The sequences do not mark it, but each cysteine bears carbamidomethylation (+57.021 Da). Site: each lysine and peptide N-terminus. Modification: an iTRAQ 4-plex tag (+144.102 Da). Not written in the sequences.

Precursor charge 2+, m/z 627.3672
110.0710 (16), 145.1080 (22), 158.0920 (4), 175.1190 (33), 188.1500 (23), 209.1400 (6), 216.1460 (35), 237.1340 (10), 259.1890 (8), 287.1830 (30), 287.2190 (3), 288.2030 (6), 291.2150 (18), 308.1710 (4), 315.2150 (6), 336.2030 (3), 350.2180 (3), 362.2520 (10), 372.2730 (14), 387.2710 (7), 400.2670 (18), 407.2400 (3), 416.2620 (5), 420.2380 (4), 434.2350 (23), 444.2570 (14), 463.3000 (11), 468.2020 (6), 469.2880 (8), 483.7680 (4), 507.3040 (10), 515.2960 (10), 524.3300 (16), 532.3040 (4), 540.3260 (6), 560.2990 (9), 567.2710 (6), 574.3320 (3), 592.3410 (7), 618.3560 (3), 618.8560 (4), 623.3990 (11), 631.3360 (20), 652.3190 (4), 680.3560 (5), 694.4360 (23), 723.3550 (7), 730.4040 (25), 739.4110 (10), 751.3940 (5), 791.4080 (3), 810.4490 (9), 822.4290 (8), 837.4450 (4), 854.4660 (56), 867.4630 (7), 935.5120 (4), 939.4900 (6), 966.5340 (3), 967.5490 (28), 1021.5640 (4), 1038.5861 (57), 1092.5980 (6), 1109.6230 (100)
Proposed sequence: AALCAVHVIR [99%]
Modified residues: only the fixed ones
Formula: C52[13C]3H96N17[15N]O13S
Monoisotopic mass: 1252.7196 Da
Matched intensity: 67%
Backbone bonds with an ion: 9 of 9
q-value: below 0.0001
Protein: AP-1 complex subunit gamma-1 (Ap1g1, P22892)
Protein's organism: Mus musculus
Order taken from the database: none
Interpreted peaks: 110.0710: immonium H, 145.1080: whole tag, 158.0920: y1-NH3, 175.1190: y1, 188.1500: a1, 209.1400: int(VH-CO), 216.1460: b1, 237.1340: int(VH), 259.1890: a2, 287.1830: b2, 288.2030: y2, 308.1710: int(AVH), 336.2030: int(VHV), 350.2180: int(HVI), 372.2730: a3, 387.2710: y3, 400.2670: b3, 407.2400: int(AVHV), 434.2350: b7++, 468.2020: int(CAVH), 483.7680: b8++, 507.3040: y4-NH3, 524.3300: y4, 532.3040: a4, 560.2990: b4, 618.3560: precursor-H2O++, 618.8560: precursor-NH3++, 623.3990: y5, 631.3360: b5, 694.4360: y6, 730.4040: b6, 837.4450: y7-NH3, 854.4660: y7, 867.4630: b7, 966.5340: b8, 967.5490: y8, 1021.5640: y9-NH3, 1038.5861: y9

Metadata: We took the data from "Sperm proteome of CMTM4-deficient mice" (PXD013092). The material is from Mus musculus. Recorded for this sample: material: sperm; itraq mix: Cmtm4 knockout and wild type. The peptides come from proteins digested with trypsin. Spectrometer: Q Exactive.